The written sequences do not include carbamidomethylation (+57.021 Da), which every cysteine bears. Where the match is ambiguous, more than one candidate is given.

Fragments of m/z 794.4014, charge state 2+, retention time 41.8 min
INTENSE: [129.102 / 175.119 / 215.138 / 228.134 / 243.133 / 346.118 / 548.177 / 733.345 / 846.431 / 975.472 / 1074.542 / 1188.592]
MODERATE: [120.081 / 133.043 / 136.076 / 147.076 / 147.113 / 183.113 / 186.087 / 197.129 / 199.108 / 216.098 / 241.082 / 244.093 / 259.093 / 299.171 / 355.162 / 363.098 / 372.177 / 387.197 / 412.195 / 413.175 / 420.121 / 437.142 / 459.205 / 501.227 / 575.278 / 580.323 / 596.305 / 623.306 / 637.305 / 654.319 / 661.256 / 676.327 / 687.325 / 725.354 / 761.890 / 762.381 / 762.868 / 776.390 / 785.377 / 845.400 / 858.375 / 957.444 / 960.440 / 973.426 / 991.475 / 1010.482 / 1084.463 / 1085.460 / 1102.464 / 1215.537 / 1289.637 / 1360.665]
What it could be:
#1 LNATNVELGTSTPDR (prob. 0.99)
PTMs: none
Bonds covered: 11 of 14
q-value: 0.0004
Residues the ladder does not order: L1-N2, S11-T12, P13-D14
Peaks accounted for: 175.119: y(1) | 228.134: b(2) | 299.171: b(3) | 387.197: y(3) | 575.278: y(5) | 596.305: b(6)-17 | 676.327: y(6) | 725.354: b(7)-17 | 733.345: y(7) | 846.431: y(8) | 975.472: y(9) | 1074.542: y(10) | 1188.592: y(11) | 1289.637: y(12) | 1360.665: y(13)

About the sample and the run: Protein digestion was performed with trypsin. Fragmented using HCD.